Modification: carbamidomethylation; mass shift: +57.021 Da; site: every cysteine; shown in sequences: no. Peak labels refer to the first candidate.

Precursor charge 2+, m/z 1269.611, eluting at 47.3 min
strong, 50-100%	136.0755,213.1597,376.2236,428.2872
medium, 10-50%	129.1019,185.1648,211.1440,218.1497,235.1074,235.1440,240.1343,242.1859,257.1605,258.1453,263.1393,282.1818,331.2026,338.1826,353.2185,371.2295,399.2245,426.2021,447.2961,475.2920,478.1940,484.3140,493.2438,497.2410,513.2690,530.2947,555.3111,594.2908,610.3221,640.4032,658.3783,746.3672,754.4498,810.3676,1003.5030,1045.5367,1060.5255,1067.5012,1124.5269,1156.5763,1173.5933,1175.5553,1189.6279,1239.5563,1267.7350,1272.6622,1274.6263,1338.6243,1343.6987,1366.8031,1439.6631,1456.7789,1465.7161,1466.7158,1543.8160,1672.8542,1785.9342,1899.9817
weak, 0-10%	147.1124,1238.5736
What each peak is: 376.2236 -> b3 | 213.1597 -> b2 | 136.0755 -> Y immonium | 1239.5563 -> y12 | 1175.5553 -> y12-CH4SO | 1124.5269 -> y11 | 1060.5255 -> y11-CH4SO | 129.1019 -> y1-H2O | 810.3676 -> y7 | 185.1648 -> a2 | 426.2021 -> YVY internal | 475.2920 -> b4 | 1338.6243 -> y13 | 746.3672 -> y7-CH4SO | 530.2947 -> y5-CH4SO | 594.2908 -> y5 | 1274.6263 -> y13-CH4SO | 447.2961 -> a4 | 478.1940 -> YAQD internal | 257.1605 -> y2-H2O | 493.2438 -> y4 | 1439.6631 -> y14 | 1003.5030 -> y10-CH4SO | 497.2410 -> YVYA internal | 1067.5012 -> y10 | 258.1453 -> y2-NH3 | 147.1124 -> y1
Proposed peptide: LVYVYAQDFTVN(+0.98)GGSLSETM(+15.99)AQK
Confidence: 0.99
Elemental formula: C112H172N26O39S; Calculated monoisotopic mass: 2537.1996 Da; Share of listed intensity explained: 48%; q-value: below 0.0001; Neutral mass: 2537.207 Da; Order not shown by the fragments: L1-V2, Y5-F9, G14-L16, S17-E18, M20-Q22

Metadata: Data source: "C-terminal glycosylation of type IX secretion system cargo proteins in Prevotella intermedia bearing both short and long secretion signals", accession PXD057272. The biological source of the sample is Prevotella intermedia ATCC 25611 = DSM 20706. Recorded for this sample: strain: ATCC 25611; medium: brain-heart infusion and tryptic soy broth with hemin, vitamin K and cysteine; time: 24 h growth. Digested with trypsin. The mass spectrometer used for acquisition was Orbitrap Fusion Lumos.